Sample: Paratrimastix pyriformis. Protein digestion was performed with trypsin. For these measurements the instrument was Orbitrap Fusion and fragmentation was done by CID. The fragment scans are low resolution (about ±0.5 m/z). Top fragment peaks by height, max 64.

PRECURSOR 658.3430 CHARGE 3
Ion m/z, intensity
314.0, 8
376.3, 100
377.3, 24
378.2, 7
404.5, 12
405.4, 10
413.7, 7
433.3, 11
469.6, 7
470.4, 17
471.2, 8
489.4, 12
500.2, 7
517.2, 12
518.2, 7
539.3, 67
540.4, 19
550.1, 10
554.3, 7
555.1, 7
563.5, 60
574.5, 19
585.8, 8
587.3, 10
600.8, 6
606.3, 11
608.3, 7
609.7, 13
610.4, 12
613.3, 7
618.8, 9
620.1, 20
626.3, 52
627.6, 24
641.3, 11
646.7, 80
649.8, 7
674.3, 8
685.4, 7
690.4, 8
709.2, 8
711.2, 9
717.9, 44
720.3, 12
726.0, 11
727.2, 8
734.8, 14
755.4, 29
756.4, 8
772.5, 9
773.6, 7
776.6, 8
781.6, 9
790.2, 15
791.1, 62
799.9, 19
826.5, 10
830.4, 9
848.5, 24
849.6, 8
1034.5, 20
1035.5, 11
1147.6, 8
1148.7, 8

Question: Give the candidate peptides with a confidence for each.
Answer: {"EYELEALWLAESYK[+229.1629]": "99%"}

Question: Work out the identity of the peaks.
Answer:
m/z 376.3: y1+
m/z 377.3: y1+ iso1
m/z 413.7: y5++
m/z 470.4: y6++
m/z 539.3: y2+
m/z 540.4: y2+ iso1
m/z 554.3: y7-H2O++
m/z 563.5: y7++
m/z 574.5: b9++
m/z 600.8: b10-H2O++
m/z 608.3: y3-H2O+
m/z 620.1: y8++
m/z 626.3: y3+
m/z 674.3: b11++
m/z 717.9: b12++
m/z 755.4: y4+
m/z 756.4: y4+ iso1
m/z 776.6: y11++
m/z 826.5: y5+
m/z 830.4: b7-H2O+
m/z 848.5: b7+
m/z 849.6: b7+ iso1
m/z 1034.5: b8+
m/z 1035.5: b8+ iso1
m/z 1147.6: b9+

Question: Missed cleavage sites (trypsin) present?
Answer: None.

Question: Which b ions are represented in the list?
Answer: b7, b8, b9, b11 and b12.

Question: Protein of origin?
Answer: Xaa-Pro dipeptidase (PAPYR_15, A0ABQ8V168), residues 224 to 237.